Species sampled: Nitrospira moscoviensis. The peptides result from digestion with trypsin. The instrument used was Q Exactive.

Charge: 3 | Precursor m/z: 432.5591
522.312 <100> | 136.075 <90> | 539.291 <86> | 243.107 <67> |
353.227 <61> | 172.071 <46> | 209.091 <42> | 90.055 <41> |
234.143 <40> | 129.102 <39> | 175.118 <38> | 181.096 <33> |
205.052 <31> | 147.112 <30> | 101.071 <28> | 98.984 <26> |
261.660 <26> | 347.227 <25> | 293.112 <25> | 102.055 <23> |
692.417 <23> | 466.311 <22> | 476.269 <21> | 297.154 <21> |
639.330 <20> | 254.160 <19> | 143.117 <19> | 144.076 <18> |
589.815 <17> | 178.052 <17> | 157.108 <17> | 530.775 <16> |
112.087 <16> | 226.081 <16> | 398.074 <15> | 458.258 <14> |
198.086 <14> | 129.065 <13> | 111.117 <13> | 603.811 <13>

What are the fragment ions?
90.06,y(1)
101.07,Imm-Q
102.06,Imm-E
112.09,Imm-R-NH3
254.16,b(2)
353.23,b(3)
466.31,b(4)
530.78,b(9)-NH3^2+
539.29,b(9)^2+
603.81,b(10)^2+

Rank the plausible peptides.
{"RPVLQDRPDEA": "99%"}